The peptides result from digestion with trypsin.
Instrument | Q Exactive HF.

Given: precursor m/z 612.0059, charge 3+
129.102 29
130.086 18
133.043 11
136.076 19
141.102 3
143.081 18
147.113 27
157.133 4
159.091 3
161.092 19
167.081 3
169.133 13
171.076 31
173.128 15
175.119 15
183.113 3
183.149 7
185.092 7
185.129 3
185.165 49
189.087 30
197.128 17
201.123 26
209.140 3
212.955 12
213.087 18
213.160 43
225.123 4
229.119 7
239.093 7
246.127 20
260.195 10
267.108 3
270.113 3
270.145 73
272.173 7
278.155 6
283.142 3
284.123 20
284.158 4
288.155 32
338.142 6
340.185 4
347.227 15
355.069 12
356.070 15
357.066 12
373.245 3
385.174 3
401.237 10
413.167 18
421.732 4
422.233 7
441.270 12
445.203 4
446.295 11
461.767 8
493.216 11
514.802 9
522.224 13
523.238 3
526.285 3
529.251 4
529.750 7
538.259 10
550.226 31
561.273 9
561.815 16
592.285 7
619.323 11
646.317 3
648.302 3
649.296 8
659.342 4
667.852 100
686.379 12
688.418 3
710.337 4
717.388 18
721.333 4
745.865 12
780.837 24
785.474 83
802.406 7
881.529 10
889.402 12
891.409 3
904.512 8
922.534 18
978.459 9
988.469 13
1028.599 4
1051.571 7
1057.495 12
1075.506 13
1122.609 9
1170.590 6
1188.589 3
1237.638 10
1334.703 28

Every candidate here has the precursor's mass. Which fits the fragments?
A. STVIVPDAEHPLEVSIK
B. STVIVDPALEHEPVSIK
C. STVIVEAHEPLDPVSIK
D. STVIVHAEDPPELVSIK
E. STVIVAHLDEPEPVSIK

Answer: A, STVIVPDAEHPLEVSIK. b and y ions with a match: 20 for A, 14 for B, 10 for C, 12 for D and 10 for E.

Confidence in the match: confident, 99%
Peak identities:
  129.102 y1-H2O
  130.086 y1-NH3
  147.113 y1
  161.092 a2
  169.133 internal-VP-CO
  171.076 b2-H2O
  173.128 internal-TV-CO
  183.113 internal-TV-H2O
  185.092 internal-PD-CO
  185.165 internal-VI-CO
  189.087 b2
  197.128 internal-VP
  201.123 internal-TV
  213.087 internal-PD
  213.160 internal-VI
  229.119 internal-EV
  260.195 y2
  267.108 internal-EH
  270.145 b3-H2O
  284.123 internal-PDA
  288.155 b3
  340.185 internal-PLE
  347.227 y3
  373.245 a4
  401.237 b4
  413.167 internal-PDAE
  446.295 y4
  461.767 y8++
  526.285 y9++
  550.226 internal-PDAEH
  561.815 y10++
  619.323 y11++
  659.342 y12-NH3++
  667.852 y12++
  688.418 y6
  717.388 y13++
  785.474 y7
  904.512 y8-H2O
  922.534 y8
  1051.571 y9
  1122.609 y10
  1237.638 y11
  1334.703 y12